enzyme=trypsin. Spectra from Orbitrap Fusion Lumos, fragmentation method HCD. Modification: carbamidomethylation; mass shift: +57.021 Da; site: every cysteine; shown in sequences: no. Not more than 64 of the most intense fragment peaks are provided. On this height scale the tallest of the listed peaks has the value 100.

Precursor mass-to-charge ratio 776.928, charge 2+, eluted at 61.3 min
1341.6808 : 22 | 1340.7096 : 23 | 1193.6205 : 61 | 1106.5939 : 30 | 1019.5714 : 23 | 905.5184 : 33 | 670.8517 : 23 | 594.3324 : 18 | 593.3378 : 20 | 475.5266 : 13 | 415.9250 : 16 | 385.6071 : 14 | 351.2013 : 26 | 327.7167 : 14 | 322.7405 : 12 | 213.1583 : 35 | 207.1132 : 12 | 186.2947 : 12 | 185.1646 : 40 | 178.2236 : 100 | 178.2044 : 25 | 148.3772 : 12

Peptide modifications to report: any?
Yes, as follows: a diglycine remnant of ubiquitin on K11.

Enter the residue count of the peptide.
Number of residues: 14.

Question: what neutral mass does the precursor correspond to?
The neutral mass is 1551.841 Da, from (m/z − 1.00728) × 2.

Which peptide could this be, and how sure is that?
VLFSSNGGVVK[GG]GFK
Confidence: 98%

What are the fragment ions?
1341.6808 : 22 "?" | 1340.7096 : 23 "y12" | 1193.6205 : 61 "y11" | 1106.5939 : 30 "y10" | 1019.5714 : 23 "y9" | 905.5184 : 33 "y8" | 670.8517 : 23 "y12^2" | 594.3324 : 18 "?" | 593.3378 : 20 "y4" | 475.5266 : 13 "?" | 415.9250 : 16 "?" | 385.6071 : 14 "?" | 351.2013 : 26 "y3" | 327.7167 : 14 "?" | 322.7405 : 12 "?" | 213.1583 : 35 "b2" | 207.1132 : 12 "?" | 186.2947 : 12 "?" | 185.1646 : 40 "a2" | 178.2236 : 100 "?" | 178.2044 : 25 "?" | 148.3772 : 12 "?"

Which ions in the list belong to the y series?
y3, y4, y8, y9, y10, y11 and y12.

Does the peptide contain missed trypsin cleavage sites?
None.

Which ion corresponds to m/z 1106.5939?
The peak at m/z 1106.5939 is the ion y10, which here means the last 10 residues (SNGGVVKGFK), charge 1+.

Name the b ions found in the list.
b2.